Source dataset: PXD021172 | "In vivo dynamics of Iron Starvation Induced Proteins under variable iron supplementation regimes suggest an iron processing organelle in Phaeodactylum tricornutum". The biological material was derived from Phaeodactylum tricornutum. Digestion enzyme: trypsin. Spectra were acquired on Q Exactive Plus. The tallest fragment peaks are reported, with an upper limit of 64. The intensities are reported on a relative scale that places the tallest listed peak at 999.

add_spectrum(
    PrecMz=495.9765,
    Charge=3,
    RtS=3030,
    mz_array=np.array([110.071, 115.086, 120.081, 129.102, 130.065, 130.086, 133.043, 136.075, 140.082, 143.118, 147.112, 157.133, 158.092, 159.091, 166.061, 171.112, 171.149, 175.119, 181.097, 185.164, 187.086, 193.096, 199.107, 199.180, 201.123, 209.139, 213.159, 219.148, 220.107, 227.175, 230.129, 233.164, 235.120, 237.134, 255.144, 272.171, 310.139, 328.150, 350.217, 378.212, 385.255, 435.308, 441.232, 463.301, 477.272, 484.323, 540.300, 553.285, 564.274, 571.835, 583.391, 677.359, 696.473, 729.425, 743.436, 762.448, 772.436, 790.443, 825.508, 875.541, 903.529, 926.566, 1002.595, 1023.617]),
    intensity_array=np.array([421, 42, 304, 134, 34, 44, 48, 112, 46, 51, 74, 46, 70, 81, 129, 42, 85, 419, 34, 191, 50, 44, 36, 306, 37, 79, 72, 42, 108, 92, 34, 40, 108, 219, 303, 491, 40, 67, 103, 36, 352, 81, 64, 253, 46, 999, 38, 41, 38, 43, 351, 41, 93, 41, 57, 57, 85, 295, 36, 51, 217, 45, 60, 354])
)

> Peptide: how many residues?
The peptide has 13 residues.

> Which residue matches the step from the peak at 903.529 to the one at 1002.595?
The gap amounts to 99.066; the matching residue is valine (V) at residue mass 99.068.

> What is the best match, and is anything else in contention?
- LIVHPTELVVIPR [secure, 99%]

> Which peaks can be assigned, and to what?
110.071 is imm H | 158.092 is y1-NH3 | 171.112 is internal PT-CO | 175.119 is y1 | 181.097 is internal PT-H2O | 185.164 is internal IV-CO | 199.107 is internal PT | 199.180 is a2 | 209.139 is internal VH-CO | 213.159 is internal IV | 227.175 is b2 | 235.120 is internal HP | 237.134 is internal VH | 255.144 is y2-NH3 | 272.171 is y2 | 310.139 is internal PTE-H2O | 328.150 is internal PTE | 350.217 is internal IVH | 385.255 is y3 | 435.308 is a4 | 441.232 is internal PTEL | 463.301 is b4 | 484.323 is y4 | 540.300 is internal PTELV | 571.835 is y10-H2O++ | 583.391 is y5 | 696.473 is y6 | 762.448 is a7 | 772.436 is b7-H2O | 790.443 is b7 | 903.529 is b8 | 926.566 is y8 | 1002.595 is b9 | 1023.617 is y9